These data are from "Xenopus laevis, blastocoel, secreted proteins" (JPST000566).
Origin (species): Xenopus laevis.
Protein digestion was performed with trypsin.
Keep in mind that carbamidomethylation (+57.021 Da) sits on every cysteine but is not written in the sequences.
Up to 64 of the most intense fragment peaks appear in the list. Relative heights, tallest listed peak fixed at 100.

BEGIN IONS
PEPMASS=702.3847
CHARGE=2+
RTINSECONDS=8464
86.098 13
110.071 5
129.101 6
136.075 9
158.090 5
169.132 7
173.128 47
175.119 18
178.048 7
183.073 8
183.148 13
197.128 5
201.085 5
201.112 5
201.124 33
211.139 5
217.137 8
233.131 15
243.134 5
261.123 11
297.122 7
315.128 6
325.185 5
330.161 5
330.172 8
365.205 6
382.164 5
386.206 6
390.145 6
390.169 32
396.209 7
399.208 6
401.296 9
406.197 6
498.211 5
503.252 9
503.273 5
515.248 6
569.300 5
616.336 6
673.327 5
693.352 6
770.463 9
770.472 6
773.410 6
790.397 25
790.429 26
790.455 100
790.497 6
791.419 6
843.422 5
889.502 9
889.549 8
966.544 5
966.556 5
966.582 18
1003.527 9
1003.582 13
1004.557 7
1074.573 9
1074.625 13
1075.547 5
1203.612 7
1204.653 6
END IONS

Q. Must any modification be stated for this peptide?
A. No reportable modification.

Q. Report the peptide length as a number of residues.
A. 12 residues long.

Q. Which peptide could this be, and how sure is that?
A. SLEANVPYEILR (near certain, 99%)

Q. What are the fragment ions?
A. immonium L/I at 86.098, immonium Y at 136.075, y1-NH3 at 158.090, int(VP-CO) at 169.132, a2 at 173.128, y1 at 175.119, int(EA-H2O) at 183.073, int(VP) at 197.128, int(EA) at 201.085, b2 at 201.124, int(PY-CO) at 233.131, int(LE) at 243.134, int(PY) at 261.123, int(EAN-H2O) at 297.122, int(EAN) at 315.128, b3 at 330.161, int(PYE) at 390.169, y3 at 401.296, int(YEI) at 406.197, b5-NH3 at 498.211, int(PYEI) at 503.252, b5 at 515.248, int(PYEIL) at 616.336, prec-H2O++ at 693.352, y6-NH3 at 773.410, y6 at 790.455, y7 at 889.502, y8 at 1003.582, y9 at 1074.573, y10 at 1203.612